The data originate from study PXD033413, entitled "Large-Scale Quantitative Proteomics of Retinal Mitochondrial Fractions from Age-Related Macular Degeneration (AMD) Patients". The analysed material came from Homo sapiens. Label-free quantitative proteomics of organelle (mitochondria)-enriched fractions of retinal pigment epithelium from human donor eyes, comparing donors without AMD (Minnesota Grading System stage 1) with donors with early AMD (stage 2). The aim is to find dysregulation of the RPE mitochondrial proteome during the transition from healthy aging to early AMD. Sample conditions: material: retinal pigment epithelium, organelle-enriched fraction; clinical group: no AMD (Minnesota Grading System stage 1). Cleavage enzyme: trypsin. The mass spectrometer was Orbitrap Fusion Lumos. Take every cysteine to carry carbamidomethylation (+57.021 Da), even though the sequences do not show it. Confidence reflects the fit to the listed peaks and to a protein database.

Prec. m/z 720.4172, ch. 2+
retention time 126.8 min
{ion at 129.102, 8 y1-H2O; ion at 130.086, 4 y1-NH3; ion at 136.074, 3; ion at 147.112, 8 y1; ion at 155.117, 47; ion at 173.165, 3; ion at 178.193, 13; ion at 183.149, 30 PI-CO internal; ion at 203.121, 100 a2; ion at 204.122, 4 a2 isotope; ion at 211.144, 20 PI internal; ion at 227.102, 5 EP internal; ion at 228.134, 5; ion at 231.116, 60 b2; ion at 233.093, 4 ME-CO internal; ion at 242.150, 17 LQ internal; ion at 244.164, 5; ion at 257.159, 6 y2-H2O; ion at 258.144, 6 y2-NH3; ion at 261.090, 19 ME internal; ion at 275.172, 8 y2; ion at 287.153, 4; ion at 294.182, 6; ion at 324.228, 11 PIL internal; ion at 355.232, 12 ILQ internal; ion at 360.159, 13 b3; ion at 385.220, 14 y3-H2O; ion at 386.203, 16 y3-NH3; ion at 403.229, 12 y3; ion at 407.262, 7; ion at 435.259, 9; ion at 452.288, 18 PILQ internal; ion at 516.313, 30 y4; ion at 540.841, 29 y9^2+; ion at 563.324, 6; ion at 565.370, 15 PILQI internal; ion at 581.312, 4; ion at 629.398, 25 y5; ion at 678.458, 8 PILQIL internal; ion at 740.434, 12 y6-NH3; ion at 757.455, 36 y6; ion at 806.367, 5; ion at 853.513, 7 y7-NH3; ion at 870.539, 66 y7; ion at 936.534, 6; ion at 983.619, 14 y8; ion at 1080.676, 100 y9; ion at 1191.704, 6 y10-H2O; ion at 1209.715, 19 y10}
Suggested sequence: VMEPILQILQQK
Match probability: 99%
Modifications: none
Mass error: -1.3 ppm
Backbone bonds with an ion: 10 of 11
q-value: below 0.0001
Source protein: Phosphatidylinositol 4-kinase alpha (PI4KA, P42356)
Location: 633-644
Stretches of unproven order: V1-M2